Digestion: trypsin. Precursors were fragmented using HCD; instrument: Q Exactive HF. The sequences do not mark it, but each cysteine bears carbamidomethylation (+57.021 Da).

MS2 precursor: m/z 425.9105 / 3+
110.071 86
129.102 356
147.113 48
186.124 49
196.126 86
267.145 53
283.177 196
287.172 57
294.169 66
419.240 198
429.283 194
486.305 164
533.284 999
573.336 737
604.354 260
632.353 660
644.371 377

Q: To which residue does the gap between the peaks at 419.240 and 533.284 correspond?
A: A residue mass of 114.043, that of asparagine (N), matches the observed gap of 114.044.

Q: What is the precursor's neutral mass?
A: Take the m/z, subtract 1.00728, multiply what remains by 3, and you get 1274.710 Da.

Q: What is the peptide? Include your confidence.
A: RYVNVASGPGKK (confidence 99%)

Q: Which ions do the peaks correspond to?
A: y1-H2O = 129.102; y1 = 147.113; GK internal = 186.124; b4²⁺ = 267.145; PGK internal = 283.177; y6²⁺ = 287.172; b3 = 419.240; y4 = 429.283; y5 = 486.305; b4 = 533.284; y6 = 573.336; a5 = 604.354; b5 = 632.353; y7 = 644.371

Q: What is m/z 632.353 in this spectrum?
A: Ion: b5. m/z: 632.353. Corresponds to the first 5 residues (RYVNV), charge 1+.

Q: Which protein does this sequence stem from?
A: Ubiquitin-like domain-containing protein (fau-1, Q18231), residues 112 to 123.

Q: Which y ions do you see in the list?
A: y1, y4, y5, y6 and y7.

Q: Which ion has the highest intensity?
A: m/z 533.284 is identified as b4, representing the first 4 residues (RYVN), charge 1+.